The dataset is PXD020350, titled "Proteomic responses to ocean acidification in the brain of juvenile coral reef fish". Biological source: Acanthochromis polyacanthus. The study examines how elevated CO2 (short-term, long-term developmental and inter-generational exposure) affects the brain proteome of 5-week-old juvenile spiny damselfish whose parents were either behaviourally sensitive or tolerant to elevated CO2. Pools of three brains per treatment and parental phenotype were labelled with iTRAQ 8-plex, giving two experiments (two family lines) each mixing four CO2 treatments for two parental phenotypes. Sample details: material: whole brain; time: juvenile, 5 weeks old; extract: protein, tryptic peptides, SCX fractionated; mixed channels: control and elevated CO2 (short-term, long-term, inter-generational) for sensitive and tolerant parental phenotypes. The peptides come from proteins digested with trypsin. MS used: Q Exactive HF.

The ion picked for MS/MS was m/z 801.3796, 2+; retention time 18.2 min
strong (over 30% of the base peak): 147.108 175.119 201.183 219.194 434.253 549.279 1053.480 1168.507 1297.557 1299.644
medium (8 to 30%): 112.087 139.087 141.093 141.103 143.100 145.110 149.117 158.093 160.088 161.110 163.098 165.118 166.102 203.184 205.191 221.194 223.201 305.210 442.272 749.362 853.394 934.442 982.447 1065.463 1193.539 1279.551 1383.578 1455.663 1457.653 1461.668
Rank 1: (+304.21)-EDAEANMQSFR
Confidence in the match: 0.99
Next best: none
Chemical formula: C59[13C]7H104N19[15N]O24S | Precursor mass error: -0.7 ppm | Share of listed intensity explained: 38% | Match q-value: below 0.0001 | Observed mass: 1600.745 Da | Order taken from the database: A5-N6, M7-Q8, S9-F10
Ions assigned:
175.12  y1+
853.39  y7+
982.45  y8+
1053.48  y9+
1168.51  y10+
434.25  b1+
549.28  b2+
749.36  b4+
934.44  b6+
1193.54  b8+
158.09  y1-NH3+
112.09  immonium R-NH3
305.21  whole tag